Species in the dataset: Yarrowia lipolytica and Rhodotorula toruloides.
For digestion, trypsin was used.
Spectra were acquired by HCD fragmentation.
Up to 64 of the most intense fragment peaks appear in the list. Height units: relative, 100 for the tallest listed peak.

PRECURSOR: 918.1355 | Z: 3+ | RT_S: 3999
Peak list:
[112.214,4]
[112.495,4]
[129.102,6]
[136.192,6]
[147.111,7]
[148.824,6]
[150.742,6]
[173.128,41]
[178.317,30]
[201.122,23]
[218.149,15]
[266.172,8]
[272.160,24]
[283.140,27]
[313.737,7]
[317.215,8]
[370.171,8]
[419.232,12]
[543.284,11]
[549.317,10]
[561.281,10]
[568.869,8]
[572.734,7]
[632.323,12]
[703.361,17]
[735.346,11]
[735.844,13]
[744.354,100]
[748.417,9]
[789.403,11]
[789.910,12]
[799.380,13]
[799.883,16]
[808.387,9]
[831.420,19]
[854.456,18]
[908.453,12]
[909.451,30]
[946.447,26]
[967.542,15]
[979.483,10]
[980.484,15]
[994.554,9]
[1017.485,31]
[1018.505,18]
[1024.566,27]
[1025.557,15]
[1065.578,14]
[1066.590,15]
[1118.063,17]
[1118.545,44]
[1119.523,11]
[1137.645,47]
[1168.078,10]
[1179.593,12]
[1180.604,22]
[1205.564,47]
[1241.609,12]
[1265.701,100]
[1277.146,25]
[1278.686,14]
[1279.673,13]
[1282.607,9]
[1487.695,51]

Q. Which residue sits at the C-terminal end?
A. Lysine (K)

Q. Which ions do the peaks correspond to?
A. 129.10 y1-H2O+, 147.11 y1+, 173.13 a2+, 201.12 b2+, 218.15 y2+, 272.16 b3+, 283.14 QPG internal, 317.22 y3+, 370.17 PGQS internal, 419.23 b4+, 543.28 y5-H2O+, 561.28 y5+, 632.32 y6+, 703.36 y7+, 735.35 y15-H2O++, 735.84 y15-NH3++, 744.35 y15++, 799.38 y16-H2O++, 799.88 y16-NH3++, 808.39 y16++, 831.42 y8+, 854.46 b8+, 946.45 y9+, 967.54 b9+, 1017.49 y10+, 1018.51 y20++, 1024.57 b10+, 1118.06 y22++, 1118.55 y11+, 1137.65 b11+, 1205.56 y12+, 1265.70 b12+, 1487.70 y15+

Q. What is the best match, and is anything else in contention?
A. SIAFVAQHLGIQPGQSTADQAADEVAK
ID confidence: 99%
Other possibilities: nothing close

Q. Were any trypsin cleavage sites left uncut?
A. Missed sites: 0.

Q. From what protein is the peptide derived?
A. Glycogen debranching enzyme (FGENESH: predicted gene_2.643, A0A0K3C9R9, Rhodotorula toruloides), residues 445 to 471.

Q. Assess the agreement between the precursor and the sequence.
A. Against the calculated m/z of 918.1349, the error is +0.7 ppm.

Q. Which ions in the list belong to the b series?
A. b2, b3, b4, b8, b9, b10, b11 and b12.